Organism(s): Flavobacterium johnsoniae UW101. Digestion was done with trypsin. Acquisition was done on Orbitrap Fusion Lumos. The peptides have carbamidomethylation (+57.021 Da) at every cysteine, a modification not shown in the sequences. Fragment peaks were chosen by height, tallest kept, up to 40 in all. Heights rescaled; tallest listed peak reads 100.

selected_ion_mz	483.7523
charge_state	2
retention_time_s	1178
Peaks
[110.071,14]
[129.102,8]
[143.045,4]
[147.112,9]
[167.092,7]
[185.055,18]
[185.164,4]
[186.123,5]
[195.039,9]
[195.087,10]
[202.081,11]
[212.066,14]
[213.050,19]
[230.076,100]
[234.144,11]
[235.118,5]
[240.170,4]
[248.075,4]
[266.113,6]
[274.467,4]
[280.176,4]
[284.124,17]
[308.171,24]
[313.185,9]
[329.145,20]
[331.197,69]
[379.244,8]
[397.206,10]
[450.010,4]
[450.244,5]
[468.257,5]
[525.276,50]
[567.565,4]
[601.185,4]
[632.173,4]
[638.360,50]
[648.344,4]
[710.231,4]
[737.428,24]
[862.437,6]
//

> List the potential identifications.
{"DNVIGHPSK": "secure, 99%"}

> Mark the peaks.
immonium H 110.071 | y1-H2O 129.102 | y1 147.112 | internal GH-CO 167.092 | internal GH 195.087 | a2 202.081 | b2-H2O 212.066 | b2-NH3 213.050 | b2 230.076 | y2 234.144 | internal HP 235.118 | internal IGH 308.171 | y3-H2O 313.185 | b3 329.145 | y3 331.197 | y4-H2O 450.244 | y4 468.257 | y5 525.276 | y6 638.360 | y7 737.428

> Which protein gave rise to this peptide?
Protein BatD (Fjoh_0718, A5FM10), residues 362 to 370.